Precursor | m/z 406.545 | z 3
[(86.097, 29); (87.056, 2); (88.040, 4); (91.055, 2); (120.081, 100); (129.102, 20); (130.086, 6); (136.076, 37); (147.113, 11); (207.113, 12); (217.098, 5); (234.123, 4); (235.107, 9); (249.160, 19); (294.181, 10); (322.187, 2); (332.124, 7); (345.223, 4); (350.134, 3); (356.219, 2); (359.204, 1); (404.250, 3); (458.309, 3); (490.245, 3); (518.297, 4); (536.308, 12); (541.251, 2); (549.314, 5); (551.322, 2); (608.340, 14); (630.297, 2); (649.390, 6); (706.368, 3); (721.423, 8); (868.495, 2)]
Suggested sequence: FDSFLGFKEK
Reliability: 98%
Modified residues: none | Theoretical neutral mass: 1216.6128 Da | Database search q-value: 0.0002 | Residues the ladder does not order: F1-S3, K8-E9
Peak assignments: {"imm L/I": 86.097, "imm D": 88.040, "imm F": 120.081, "y1-H2O": 129.102, "y1-NH3": 130.086, "y1": 147.113, "a2": 235.107, "b3-H2O": 332.124, "b3": 350.134, "y3": 404.250, "y4": 551.322, "y5": 608.340, "y6": 721.423, "y7": 868.495}

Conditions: Sample origin: Mus musculus. Experimental condition: material: nuclear extract; extract: GFP-trap immunoprecipitate. Digest: trypsin. The mass spectrometer used was Q Exactive HF-X, with HCD as the fragmentation method.